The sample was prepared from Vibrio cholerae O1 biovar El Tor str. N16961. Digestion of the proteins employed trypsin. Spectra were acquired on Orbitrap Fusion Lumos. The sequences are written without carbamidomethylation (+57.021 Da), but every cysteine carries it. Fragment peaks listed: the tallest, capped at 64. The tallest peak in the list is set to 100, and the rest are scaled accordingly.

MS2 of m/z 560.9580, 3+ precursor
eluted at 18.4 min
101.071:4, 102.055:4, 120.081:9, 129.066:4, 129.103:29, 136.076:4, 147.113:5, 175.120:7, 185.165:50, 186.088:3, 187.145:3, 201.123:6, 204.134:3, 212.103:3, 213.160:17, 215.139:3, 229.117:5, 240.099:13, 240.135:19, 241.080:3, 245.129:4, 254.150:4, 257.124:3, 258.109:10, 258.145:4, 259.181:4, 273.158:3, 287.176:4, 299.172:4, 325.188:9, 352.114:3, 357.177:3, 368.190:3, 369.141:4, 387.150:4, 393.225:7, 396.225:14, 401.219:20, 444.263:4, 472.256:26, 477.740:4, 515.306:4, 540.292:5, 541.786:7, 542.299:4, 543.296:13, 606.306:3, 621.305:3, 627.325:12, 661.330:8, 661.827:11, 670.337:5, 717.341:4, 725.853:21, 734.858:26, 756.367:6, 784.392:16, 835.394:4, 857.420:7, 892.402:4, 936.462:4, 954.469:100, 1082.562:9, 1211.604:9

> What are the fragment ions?
175.120 [y1], 393.225 [y3], 540.292 [y4], 627.325 [y5], 756.367 [y6], 857.420 [y7], 954.469 [y8], 477.740 [y8++], 1082.562 [y9], 541.786 [y9++], 1211.604 [y10], 606.306 [y10++], 670.337 [y11++], 734.858 [y12++], 784.392 [y13++], 213.160 [b2], 936.462 [y8-H2O], 661.330 [y11-H2O++], 661.827 [y11-NH3++], 725.853 [y12-H2O++], 185.165 [a2], 201.123 [int VE-CO], 229.117 [int VE], 240.099 [int EQ-H2O], 240.135 [int EK-H2O], 258.109 [int EQ], 258.145 [int EK], 357.177 [int VEQ], 369.141 [int EQE-H2O], 387.150 [int EQE], 101.071 [imm. Q], 102.055 [imm. E], 120.081 [imm. F]

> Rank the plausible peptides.
IVEQEKPTESFFAR
ID confidence: 99%

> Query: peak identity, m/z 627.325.
m/z: 627.325 | Ion: y5 | Description: the last 5 residues (SFFAR), charge 1+